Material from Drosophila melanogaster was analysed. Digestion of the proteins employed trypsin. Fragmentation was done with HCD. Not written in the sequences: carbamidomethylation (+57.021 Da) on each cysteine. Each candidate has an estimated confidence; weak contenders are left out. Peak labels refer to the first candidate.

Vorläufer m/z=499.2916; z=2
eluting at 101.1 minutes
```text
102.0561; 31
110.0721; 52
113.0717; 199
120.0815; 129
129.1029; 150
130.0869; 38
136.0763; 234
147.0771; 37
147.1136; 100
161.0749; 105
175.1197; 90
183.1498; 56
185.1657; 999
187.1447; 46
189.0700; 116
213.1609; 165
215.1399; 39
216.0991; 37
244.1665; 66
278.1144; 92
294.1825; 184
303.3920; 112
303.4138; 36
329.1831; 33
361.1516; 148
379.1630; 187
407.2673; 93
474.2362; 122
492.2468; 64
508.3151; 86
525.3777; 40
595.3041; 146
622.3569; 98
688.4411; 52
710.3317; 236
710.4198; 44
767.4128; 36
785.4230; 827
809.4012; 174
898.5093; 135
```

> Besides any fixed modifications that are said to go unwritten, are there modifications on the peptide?
Negative.

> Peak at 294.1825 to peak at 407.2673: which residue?
The two peaks differ by 113.0848; this matches leucine or isoleucine (L/I), residue mass 113.0841.

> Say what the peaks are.
y1 +K at 147.1136, y2 +F at 294.1825, y3 +L at 407.2673, y4 +T at 508.3151, y5 +N at 622.3569, y6 +Y at 785.4230, y7 +I at 898.5093, b2 +VI at 213.1609, y1-H2O at 129.1029, y1-NH3 at 130.0869, y6-H2O at 767.4128, a2 at 185.1657, internal TL-CO at 187.1447, internal TL at 215.1399, internal NT at 216.0991, internal YN at 278.1144, internal NTL at 329.1831, internal YNT-H2O at 361.1516, internal YNT at 379.1630, internal IYNT at 492.2468, immonium F at 120.0815, immonium Y at 136.0763

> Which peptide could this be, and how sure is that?
VIYNTLFK [confident]

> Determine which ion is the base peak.
The m/z 185.1657 peak is a2, meaning the first 2 residues (VI), charge 1+, minus CO.

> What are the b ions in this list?
b2.

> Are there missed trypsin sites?
None present.